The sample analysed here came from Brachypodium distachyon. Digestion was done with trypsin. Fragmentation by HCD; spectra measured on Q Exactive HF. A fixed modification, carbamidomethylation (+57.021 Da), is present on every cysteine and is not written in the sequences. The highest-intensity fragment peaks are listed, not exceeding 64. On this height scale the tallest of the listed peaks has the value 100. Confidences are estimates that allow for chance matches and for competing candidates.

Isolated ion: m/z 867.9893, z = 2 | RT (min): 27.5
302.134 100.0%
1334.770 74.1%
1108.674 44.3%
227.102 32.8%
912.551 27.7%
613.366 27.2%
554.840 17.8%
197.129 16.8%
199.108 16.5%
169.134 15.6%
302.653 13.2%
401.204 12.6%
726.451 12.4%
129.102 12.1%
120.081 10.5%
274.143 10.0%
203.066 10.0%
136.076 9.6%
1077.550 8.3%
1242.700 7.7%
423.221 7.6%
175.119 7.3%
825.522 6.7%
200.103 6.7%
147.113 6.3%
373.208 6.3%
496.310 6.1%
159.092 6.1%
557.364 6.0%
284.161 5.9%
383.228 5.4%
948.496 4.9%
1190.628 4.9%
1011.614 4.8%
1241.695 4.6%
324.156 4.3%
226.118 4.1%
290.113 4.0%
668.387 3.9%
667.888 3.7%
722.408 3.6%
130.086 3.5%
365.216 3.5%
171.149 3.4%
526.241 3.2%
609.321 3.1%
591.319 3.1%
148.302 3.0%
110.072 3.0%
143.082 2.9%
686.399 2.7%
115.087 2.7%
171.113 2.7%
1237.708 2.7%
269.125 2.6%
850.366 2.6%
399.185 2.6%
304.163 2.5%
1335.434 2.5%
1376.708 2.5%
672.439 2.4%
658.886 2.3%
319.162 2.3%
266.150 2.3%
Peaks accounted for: 175.119 [y1], 304.163 [y2], 613.366 [y5], 726.451 [y6], 825.522 [y7], 912.551 [y8], 1011.614 [y9], 1108.674 [y10], 554.840 [y10++], 1237.708 [y11], 1334.770 [y12], 667.888 [y12++], 203.066 [b2], 302.134 [b3], 401.204 [b4], 658.886 [y12-H2O++], 274.143 [a3], 373.208 [a4], 169.134 [int(VP-CO)], 197.129 [int(VP)], 199.108 [int(PE-CO)], 227.102 [int(PE)], 266.150 [int(PVS-H2O)], 284.161 [int(PVS)], 324.156 [int(PEP)], 383.228 [int(PVSV)], 423.221 [int(VPEP)], 496.310 [int(PVSVI)], 609.321 [int(PEPVSV)], 668.387 [y12++ isotope]
Potential peptides:
1) SDVVPEPVSVIPVIER - 99%
Formula: C78H131N19O25
Calculated mass: 1733.9564 Da
Precursor error: +4.4 ppm
Backbone bonds with an ion: 12 of 15
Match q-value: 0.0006
Source protein: phosphoribosylformylglycinamidine synthase (LOC100822243, A0A0Q3JFG1)
Organism: Brachypodium distachyon
Order not fixed by the main ion series: S1-D2, P12-I14